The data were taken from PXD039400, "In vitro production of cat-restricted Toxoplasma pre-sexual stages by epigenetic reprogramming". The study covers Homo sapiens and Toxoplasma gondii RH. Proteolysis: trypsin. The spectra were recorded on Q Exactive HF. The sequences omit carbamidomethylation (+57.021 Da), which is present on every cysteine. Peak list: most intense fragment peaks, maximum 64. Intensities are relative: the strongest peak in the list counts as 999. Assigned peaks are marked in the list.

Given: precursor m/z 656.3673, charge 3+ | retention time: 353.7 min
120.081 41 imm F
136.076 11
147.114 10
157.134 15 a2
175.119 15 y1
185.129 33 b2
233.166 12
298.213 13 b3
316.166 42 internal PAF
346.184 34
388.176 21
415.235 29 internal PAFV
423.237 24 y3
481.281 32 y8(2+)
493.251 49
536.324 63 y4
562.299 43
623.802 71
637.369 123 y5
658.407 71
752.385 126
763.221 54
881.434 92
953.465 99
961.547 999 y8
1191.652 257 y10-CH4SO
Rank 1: IALPAFVFM[+15.9949]PNLTIFTR
Posterior probability: 0.90
Modified residues: oxidation on M9 | Chemical formula: C95H147N21O22S | Calculated monoisotopic mass: 1966.0750 Da | Error: +2.6 ppm | Share of listed intensity explained: 71% | Bond coverage: 7 of 16 | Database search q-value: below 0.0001 | Neutral mass: 1966.080 Da | Order not fixed by the main ion series: I1-A2, P4-M9, P10-L12, F15-T16